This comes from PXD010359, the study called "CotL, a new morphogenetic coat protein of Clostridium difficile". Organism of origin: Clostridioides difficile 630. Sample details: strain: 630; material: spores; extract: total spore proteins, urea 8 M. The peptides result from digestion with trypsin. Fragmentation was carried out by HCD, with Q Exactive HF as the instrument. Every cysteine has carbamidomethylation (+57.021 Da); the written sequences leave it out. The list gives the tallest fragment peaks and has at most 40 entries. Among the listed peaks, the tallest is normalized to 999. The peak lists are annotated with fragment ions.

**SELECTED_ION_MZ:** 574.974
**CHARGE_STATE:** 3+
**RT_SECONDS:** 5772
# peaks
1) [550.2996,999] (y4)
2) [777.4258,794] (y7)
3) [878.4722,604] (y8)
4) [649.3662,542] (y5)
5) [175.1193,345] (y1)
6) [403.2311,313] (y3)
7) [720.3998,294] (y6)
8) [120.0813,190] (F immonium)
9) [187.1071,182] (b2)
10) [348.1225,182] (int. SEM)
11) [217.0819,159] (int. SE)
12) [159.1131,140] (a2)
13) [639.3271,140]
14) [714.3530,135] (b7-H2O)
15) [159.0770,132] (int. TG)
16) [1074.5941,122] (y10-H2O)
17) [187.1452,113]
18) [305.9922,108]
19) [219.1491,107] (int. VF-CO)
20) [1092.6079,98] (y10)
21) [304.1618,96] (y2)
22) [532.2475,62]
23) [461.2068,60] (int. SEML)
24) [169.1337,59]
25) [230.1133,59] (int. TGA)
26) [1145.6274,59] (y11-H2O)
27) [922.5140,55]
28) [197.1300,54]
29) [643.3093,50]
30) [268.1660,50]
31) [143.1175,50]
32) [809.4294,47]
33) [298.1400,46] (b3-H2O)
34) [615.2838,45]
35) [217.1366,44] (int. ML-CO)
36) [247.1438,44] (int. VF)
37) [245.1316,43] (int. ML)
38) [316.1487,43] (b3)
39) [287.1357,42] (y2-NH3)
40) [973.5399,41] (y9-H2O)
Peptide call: VSEMLATLTGAVFVER [almost certain, 99%]
Formula: C76H127N19O24S
Matched intensity: 88%
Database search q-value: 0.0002
Source protein: Ferredoxin/flavodoxin oxidoreductase,beta subunit (CD630_01170, Q18CK7)
Species: Clostridioides difficile
Precursor neutral mass: 1721.900 Da